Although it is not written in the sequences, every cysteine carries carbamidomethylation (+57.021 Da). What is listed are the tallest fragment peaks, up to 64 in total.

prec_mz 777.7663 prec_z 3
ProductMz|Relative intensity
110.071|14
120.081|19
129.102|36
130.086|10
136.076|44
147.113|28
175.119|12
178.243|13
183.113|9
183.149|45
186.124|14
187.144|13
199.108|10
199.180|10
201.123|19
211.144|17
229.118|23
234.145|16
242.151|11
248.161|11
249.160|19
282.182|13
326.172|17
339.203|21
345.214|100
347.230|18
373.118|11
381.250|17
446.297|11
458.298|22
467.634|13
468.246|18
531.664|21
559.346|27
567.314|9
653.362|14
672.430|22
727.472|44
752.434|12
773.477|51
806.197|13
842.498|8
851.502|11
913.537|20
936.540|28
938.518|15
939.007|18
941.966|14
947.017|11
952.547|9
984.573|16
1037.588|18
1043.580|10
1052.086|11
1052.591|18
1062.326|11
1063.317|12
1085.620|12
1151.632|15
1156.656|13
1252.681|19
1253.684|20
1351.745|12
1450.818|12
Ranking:
- IDPLQEGKVVTNTYTLTLPTK - confident, 99%
Molecular formula: C105H175N25O34
Matched intensity: 62%
Neutral mass: 2330.277 Da
Assigned peaks: 345.214 y3; 773.477 y7; 183.149 PL-CO internal; 136.076 Imm-Y; 129.102 y1-H2O; 936.540 y8; 147.113 y1; 559.346 y5; 229.118 b2; 672.430 y6; 458.298 y4; 339.203 PLQ internal; 1253.684 y11 iso1; 1252.681 y11; 201.123 a2; 468.246 PLQE internal; 1052.591 y19²⁺ iso1; 1037.588 y9; 326.172 b3; 211.144 PL internal; 1151.632 y10; 186.124 GK internal; 653.362 PLQEGK internal; 1351.745 y12; 1450.818 y13; 947.017 y17²⁺; 248.161 y2; 1052.086 y19²⁺; 242.151 LQ internal; 1043.580 y19-NH3²⁺; 130.086 y1-NH3; 199.108 PT internal; 567.314 b5

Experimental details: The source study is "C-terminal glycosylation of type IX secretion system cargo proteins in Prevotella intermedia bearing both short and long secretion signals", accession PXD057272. The sample was prepared from Prevotella intermedia ATCC 25611 = DSM 20706. The sample: strain: ATCC 25611; medium: brain-heart infusion and tryptic soy broth with hemin, vitamin K and cysteine; time: 24 h growth. The digesting enzyme was trypsin. Data were collected on Orbitrap Fusion Lumos.